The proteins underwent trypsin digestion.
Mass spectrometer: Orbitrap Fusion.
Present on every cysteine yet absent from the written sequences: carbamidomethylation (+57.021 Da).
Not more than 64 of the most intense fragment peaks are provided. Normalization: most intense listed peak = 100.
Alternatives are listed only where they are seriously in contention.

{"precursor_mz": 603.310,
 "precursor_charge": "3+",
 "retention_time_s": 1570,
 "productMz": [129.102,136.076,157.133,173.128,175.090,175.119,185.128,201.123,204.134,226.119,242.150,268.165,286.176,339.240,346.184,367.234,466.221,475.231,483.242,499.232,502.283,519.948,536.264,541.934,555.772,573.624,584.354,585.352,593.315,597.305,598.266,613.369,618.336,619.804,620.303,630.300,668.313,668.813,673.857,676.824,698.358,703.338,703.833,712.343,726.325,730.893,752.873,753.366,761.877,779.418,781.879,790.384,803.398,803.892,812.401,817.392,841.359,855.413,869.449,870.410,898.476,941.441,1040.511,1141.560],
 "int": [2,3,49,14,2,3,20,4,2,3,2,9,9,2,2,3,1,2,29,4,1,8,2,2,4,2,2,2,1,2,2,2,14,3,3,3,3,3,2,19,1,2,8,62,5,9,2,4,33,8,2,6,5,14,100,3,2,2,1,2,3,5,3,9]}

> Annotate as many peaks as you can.
* 175.119 = y1
* 346.184 = y3
* 483.242 = y4
* 598.266 = y5
* 726.325 = y6
* 841.359 = y7
* 499.232 = y8++
* 555.772 = y9++
* 619.804 = y10++
* 676.824 = y11++
* 712.343 = y12++
* 761.877 = y13++
* 812.401 = y14++
* 541.934 = y14+++
* 185.128 = b2
* 286.176 = b3
* 466.221 = y4-NH3
* 668.313 = y11-NH3++
* 703.338 = y12-H2O++
* 703.833 = y12-NH3++
* 752.873 = y13-H2O++
* 753.366 = y13-NH3++
* 803.398 = y14-H2O++
* 803.892 = y14-NH3++
* 268.165 = b3-H2O
* 367.234 = b4-H2O
* 157.133 = a2
* 597.305 = prec-H2O+++
* 173.128 = internal TV-CO
* 201.123 = internal TV
* 242.150 = internal QI
* 620.303 = y10++ M+1
* 668.813 = y11-NH3++ M+1

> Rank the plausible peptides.
AITVANQIRDQDHNGR
Probability correct: 99%